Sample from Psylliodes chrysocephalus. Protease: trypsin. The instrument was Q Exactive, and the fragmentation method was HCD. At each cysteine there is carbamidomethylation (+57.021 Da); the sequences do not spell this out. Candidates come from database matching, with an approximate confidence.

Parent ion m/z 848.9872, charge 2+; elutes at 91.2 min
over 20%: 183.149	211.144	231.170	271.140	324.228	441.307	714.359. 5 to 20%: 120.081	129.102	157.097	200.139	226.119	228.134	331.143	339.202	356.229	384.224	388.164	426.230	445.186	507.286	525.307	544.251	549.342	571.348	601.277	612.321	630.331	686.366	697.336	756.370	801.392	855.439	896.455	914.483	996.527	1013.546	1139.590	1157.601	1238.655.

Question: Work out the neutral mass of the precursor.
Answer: The m/z less the proton mass (1.00728), all multiplied by 2, is 1695.960 Da.

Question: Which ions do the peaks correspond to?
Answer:
129.102 → a2
157.097 → b2
183.149 → internal PI-CO
200.139 → internal NI-CO
211.144 → internal PI
228.134 → internal NI
231.170 → y2
271.140 → b3
324.228 → internal PII
331.143 → internal ICG
356.229 → a4
384.224 → b4
388.164 → internal NIC
441.307 → y4
445.186 → internal NICG
544.251 → b5
601.277 → b6
686.366 → a7
697.336 → b7-NH3
714.359 → b7
801.392 → b8
914.483 → b9
996.527 → b10-NH3
1013.546 → b10
1139.590 → b12-H2O
1157.601 → b12
1238.655 → b13-H2O

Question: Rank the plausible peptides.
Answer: GVNICGISLVGSVPIIV
Assignment confidence: 0.99
Alternative assignments: n/a

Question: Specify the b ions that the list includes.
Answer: b2, b3, b4, b5, b6, b7, b8, b9, b10 and b12.

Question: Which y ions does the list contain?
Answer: y2 and y4.

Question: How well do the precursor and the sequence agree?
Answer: theoretical_mz=848.9869; error=+0.3 ppm.

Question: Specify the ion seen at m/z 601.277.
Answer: What appears at m/z 601.277 is b6, namely the first 6 residues (GVNICG), charge 1+.